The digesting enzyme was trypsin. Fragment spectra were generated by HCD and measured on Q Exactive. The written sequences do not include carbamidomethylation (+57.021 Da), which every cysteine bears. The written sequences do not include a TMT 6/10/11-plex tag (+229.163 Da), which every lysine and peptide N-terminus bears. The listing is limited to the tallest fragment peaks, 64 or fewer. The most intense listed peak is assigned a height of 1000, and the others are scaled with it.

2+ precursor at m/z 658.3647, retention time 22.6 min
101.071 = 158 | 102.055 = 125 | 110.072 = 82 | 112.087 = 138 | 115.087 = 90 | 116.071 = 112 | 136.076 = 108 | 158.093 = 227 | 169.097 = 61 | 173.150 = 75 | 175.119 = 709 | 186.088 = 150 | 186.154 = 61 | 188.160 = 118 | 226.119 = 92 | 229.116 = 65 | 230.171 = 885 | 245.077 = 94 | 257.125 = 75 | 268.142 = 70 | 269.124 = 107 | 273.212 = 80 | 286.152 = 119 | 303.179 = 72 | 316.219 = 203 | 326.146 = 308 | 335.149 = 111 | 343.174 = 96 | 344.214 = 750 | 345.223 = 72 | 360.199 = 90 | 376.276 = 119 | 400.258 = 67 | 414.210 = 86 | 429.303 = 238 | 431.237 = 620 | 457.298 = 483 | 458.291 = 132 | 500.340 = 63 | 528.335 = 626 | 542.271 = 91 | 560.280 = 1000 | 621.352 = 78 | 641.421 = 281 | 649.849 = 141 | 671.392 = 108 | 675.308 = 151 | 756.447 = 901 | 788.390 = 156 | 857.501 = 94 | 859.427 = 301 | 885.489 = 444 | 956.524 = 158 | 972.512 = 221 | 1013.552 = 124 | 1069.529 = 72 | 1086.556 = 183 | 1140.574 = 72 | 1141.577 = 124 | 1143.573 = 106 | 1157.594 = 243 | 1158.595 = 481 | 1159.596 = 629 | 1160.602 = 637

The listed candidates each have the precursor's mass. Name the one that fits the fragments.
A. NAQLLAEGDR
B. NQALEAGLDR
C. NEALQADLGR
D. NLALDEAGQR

The answer is D. b and y ions matched: 3 for A, 3 for B, 4 for C and 17 for D.

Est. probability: 99%
Marked peaks:
* 560.280 = y(5)
* 756.447 = b(5)
* 230.171 = whole tag
* 344.214 = b(1)
* 175.119 = y(1)
* 528.335 = b(3)
* 431.237 = y(4)
* 457.298 = b(2)
* 885.489 = b(6)
* 859.427 = y(8)
* 641.421 = b(4)
* 429.303 = a(2)
* 158.093 = y(1)-NH3
* 972.512 = y(9)
* 316.219 = a(1)
* 101.071 = imm(Q)
* 956.524 = b(7)
* 788.390 = y(7)
* 675.308 = y(6)
* 186.088 = int GQ
* 649.849 = precursor-NH3++
* 112.087 = imm(R-NH3)
* 102.055 = imm(E)
* 1013.552 = b(8)
* 286.152 = y(2)-NH3
* 343.174 = y(3)-NH3
* 857.501 = a(6)
* 245.077 = int DE
* 542.271 = y(5)-H2O
* 360.199 = y(3)
* 414.210 = y(4)-NH3
* 257.125 = int AGQ
* 303.179 = y(2)
* 500.340 = a(3)